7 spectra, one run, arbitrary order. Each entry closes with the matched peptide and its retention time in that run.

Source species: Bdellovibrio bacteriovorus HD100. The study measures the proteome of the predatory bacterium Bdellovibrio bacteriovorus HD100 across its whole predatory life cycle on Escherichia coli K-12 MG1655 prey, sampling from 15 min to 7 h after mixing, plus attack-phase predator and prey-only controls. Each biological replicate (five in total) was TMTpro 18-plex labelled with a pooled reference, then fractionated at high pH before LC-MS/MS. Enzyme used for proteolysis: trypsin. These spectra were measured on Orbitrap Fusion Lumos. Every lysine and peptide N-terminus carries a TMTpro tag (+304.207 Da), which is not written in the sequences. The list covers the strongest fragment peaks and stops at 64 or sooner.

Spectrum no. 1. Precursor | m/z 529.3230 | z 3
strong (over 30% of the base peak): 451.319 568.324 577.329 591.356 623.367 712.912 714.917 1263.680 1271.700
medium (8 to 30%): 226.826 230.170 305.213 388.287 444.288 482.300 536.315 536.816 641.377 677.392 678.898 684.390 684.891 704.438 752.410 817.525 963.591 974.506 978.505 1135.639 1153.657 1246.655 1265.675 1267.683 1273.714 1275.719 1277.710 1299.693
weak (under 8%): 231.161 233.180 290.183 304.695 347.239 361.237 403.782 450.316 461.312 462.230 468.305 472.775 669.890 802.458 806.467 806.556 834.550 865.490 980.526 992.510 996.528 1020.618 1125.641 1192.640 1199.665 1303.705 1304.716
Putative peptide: RFLLEGDK
Assignment confidence: near certain, 99%
Identified fragments:
568.32  b7^2+
451.32  y1
623.37  y3
591.36  b2-NH3
704.44  b3-NH3
1135.64  b7
752.41  y4
482.30  b5^2+
305.21  cleaved tag
963.59  b5
817.53  b4-NH3
865.49  y5
834.55  b4
1125.64  y7
231.16  b1^2+
461.31  b1
361.24  b3^2+
806.56  a4
1020.62  b6
304.70  b2^2+
RT (min): 61.1

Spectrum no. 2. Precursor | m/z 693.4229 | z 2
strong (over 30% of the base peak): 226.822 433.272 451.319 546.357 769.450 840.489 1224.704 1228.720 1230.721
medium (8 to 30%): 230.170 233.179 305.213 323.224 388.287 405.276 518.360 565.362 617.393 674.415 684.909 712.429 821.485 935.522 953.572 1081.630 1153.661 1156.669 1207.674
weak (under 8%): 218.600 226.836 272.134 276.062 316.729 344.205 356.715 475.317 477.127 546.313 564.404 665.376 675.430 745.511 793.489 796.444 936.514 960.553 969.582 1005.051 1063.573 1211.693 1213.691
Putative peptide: QIAGFNK
Assignment confidence: near certain, 99%
Identified fragments:
433.27  b1
840.49  y5
451.32  y1
769.45  y4
546.36  b2
617.39  b3
953.57  y6
305.21  cleaved tag
565.36  y2
821.49  b5
935.52  b6
674.42  b4
405.28  a1
684.91  precursor-NH3^2+
518.36  a2
712.43  y3
793.49  a5
RT (min): 57.7

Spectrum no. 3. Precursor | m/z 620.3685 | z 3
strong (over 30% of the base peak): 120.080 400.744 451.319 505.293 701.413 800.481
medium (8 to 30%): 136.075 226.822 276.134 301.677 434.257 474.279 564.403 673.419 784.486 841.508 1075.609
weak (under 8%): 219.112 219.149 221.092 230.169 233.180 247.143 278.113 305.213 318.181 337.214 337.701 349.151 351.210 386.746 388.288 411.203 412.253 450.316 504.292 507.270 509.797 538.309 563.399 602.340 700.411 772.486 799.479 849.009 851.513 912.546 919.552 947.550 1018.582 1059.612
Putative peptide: EAPVVFAGYGIK
Assignment confidence: near certain, 99%
Identified fragments:
800.48  b5
701.41  b4
451.32  y1
120.08  Imm-F
505.29  b2
841.51  y5
564.40  y2
136.08  Imm-Y
784.49  y4
434.26  b1
276.13  internal-FAG
673.42  a4
1075.61  b8
947.55  b6
772.49  a5
219.11  internal-FA
912.55  y6
1018.58  b7
305.21  cleaved tag
602.34  b3
278.11  internal-GYG
247.14  internal-VF
221.09  internal-GY
219.15  internal-VF-CO
1059.61  y7
349.15  internal-AGYG
919.55  a6
318.18  internal-VFA
RT (min): 79.2

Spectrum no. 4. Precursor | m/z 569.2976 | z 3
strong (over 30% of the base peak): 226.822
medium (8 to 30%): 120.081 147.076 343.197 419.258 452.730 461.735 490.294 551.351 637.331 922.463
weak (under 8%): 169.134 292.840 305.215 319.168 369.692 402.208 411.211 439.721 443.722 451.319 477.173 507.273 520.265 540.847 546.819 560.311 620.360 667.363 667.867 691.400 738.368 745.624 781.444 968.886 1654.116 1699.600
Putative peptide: NAM[+15.9949]TTTYLFPVQ
Assignment confidence: near certain, 99%
Identified fragments:
147.08  y1
490.29  b2
120.08  Imm-F
419.26  b1
343.20  y3
637.33  b3
922.46  b6-H2O
305.22  cleaved tag
RT (min): 78.5

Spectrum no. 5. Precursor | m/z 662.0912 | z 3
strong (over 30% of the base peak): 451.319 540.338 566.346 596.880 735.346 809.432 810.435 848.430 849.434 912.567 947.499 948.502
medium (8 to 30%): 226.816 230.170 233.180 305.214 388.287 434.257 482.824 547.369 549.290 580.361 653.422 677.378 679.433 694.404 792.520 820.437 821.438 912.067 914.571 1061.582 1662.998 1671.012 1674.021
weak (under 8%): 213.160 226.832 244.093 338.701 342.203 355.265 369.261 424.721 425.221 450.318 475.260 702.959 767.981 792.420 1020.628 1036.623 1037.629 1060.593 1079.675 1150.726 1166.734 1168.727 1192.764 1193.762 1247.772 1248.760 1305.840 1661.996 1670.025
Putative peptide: KLNDLIVEK
Assignment confidence: near certain, 99%
Identified fragments:
451.32  y1
540.34  b4^2+
596.88  b5^2+
679.43  y3
653.42  b6^2+
305.21  cleaved tag
580.36  y2
792.52  y4
482.82  b3^2+
702.96  b7^2+
369.26  b1^2+
342.20  internal-DLI
1193.76  b5 13C
1192.76  b5
1020.63  y6
1247.77  y8
1079.68  b4
1305.84  b6
Probable second peptide in the scan: EEDGIVLIDQDK (3+), giving y2 566.35, y3 694.40, b4 735.35, y4 809.43, b5 848.43, b6 947.50
RT (min): 69.6

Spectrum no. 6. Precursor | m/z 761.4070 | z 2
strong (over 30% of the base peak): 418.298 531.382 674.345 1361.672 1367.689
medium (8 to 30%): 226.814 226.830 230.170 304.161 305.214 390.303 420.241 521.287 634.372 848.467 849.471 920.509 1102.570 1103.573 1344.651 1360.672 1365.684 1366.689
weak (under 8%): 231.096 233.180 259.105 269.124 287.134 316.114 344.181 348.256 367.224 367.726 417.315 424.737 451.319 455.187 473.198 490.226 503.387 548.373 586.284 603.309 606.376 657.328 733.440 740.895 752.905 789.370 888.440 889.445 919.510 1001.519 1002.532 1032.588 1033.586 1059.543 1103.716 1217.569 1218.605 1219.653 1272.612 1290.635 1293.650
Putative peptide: DTIVDALGEER
Assignment confidence: near certain, 99%
Identified fragments:
674.35  y6
304.16  y2
849.47  b5 13C
848.47  b5
305.21  cleaved tag
420.24  b1
634.37  b3
1102.57  y10
521.29  b2
919.51  b6
733.44  b4
490.23  y4
1033.59  b7 13C
789.37  y7
888.44  y8
473.20  y4-NH3
606.38  a3
287.13  y2-NH3
1032.59  b7
316.11  internal-GEE
1001.52  y9
586.28  y5-NH3
603.31  y5
RT (min): 65.6

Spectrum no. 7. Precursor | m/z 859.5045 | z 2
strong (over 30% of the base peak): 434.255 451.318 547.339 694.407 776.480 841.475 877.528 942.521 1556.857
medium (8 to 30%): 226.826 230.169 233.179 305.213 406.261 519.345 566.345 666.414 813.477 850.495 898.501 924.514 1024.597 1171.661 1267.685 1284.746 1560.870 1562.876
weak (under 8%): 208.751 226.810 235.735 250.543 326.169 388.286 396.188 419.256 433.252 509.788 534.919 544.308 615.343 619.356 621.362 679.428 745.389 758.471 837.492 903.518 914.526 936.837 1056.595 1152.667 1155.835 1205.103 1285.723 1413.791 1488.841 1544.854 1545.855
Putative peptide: EIFFTPLDK
Assignment confidence: near certain, 99%
Identified fragments:
776.48  y4
434.26  b1
451.32  y1
942.52  b5
694.41  b3
547.34  b2
841.48  b4
877.53  y5
1267.69  b8
1171.66  y7
1024.60  y6
566.35  y2
305.21  cleaved tag
813.48  a4
924.51  b5-H2O
1284.75  y8
406.26  a1
519.35  a2
666.41  a3
850.50  precursor-H2O^2+
914.53  a5
679.43  y3
758.47  y4-H2O
1152.67  b7
326.17  internal-PLD
396.19  internal-FFT
RT (min): 85.2